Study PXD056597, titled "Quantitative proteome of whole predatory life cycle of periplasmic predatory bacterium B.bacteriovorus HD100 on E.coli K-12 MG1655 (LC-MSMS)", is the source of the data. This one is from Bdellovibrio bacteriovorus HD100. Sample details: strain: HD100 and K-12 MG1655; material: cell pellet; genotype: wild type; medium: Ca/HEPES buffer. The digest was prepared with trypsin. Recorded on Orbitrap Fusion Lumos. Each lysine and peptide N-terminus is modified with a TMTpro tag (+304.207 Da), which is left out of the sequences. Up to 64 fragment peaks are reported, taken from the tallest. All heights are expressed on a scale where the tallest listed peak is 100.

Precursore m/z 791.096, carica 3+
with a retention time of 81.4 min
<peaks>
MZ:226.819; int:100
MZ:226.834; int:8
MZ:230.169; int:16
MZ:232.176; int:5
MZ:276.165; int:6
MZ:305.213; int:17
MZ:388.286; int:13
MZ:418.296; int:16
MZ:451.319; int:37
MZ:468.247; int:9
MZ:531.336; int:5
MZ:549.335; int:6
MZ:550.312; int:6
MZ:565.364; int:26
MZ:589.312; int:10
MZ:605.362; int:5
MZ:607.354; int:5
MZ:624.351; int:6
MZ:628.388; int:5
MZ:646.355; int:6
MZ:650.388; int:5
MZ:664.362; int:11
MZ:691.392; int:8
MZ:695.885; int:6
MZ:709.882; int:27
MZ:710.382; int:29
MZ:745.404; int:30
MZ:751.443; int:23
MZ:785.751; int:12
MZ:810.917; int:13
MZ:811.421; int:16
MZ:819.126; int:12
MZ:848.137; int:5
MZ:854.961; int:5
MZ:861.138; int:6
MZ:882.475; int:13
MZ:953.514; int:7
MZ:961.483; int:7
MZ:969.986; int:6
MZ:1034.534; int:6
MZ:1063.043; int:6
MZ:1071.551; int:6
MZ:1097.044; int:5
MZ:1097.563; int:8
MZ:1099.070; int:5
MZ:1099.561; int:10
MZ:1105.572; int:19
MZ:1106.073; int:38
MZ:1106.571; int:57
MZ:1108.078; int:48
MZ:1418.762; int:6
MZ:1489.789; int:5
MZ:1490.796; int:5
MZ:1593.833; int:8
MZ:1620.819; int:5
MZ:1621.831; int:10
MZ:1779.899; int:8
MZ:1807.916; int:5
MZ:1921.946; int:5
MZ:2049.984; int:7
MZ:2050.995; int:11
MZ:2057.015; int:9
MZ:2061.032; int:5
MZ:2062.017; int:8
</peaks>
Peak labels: 451.32 -> y1, 565.36 -> y2, 751.44 -> y3, 882.48 -> y4, 953.51 -> y5, 418.30 -> b1, 549.34 -> b2, 664.36 -> b3, 468.25 -> b5(2+), 589.31 -> b7(2+), 1418.76 -> b9, 709.88 -> b9(2+), 1489.79 -> b10, 745.40 -> b10(2+), 1620.82 -> b11, 810.92 -> b11(2+), 710.38 -> y9-NH3(2+), 646.36 -> b3-H2O, 305.21 -> whole tag, 811.42 -> b11(2+) M+1, 1490.80 -> b10 M+1, 1621.83 -> b11 M+1
Leading candidate: IMDRDLELQAMWNK
Posterior probability: 99%
Chemical formula: C92[13C]14H173N23[15N]4O29S2
Intensity explained: 38%
Bonds covered: 10 of 13
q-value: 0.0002
Source protein: Dihydroorotate dehydrogenase (quinone) (pyrD, Q6MPX3)
Stretches of unproven order: R4-D5, L6-E7, L8-Q9